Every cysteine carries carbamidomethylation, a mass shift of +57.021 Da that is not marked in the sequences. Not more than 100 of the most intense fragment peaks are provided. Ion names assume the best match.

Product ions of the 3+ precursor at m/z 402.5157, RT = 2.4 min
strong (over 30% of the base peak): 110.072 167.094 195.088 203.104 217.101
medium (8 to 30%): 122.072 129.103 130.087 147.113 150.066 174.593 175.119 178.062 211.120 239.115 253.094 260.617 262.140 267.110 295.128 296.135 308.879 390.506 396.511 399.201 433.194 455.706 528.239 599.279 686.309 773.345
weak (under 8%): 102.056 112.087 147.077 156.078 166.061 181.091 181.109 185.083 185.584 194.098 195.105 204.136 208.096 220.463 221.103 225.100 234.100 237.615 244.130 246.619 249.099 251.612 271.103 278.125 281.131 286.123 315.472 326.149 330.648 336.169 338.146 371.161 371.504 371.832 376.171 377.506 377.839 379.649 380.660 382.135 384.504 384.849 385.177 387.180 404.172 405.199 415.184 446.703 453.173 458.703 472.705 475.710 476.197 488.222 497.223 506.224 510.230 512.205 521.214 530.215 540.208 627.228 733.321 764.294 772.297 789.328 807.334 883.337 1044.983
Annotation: 102.056 E immonium, 110.072 H immonium, 129.103 y1-H2O, 130.087 y1-NH3, 147.113 y1, 167.094 a2, 195.088 b2, 208.096 b4-H2O++, 211.120 HT-CO internal, 217.101 b4++, 221.103 HT-H2O internal, 225.100 HS internal, 239.115 HT internal, 244.130 y2-H2O, 249.099 EH-H2O internal, 251.612 b5-H2O++, 253.094 HD internal, 260.617 b5++, 262.140 y2, 267.110 EH internal, 278.125 b3-H2O, 295.128 b6-H2O++, 296.135 b3, 330.648 b7-H2O++, 338.146 AEH internal, 376.171 HTH internal, 382.135 EHD internal, 387.180 y7++, 396.511 p-H2O+++, 399.201 y3, 404.172 b8++, 405.199 a4, 415.184 b4-H2O, 433.194 b4, 446.703 y8-H2O++, 453.173 AEHD internal, 455.706 y8++, 472.705 b9++, 497.223 y9-H2O++, 506.224 y9++, 510.230 y4-H2O, 521.214 b10-H2O++, 528.239 y4, 530.215 b10++, 599.279 y5, 686.309 y6, 773.345 y7, 789.328 b8-H2O, 807.334 b8
Candidate sequences: {"GHTHSSAEHDK": 0.99}
PTMs: none
Elemental formula: C48H72N18O19
Precursor mass error: +2.6 ppm
Backbone bonds with an ion: 9 of 10
From protein: Sex comb on midleg-like protein 2 (SCML2, Q9UQR0)
Location: 472-482
Species: Homo sapiens

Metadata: Derived from Homo sapiens. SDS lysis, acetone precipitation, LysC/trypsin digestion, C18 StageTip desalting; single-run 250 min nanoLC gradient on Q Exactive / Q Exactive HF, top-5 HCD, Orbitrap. Enzyme used for proteolysis: trypsin. Fragmented using HCD.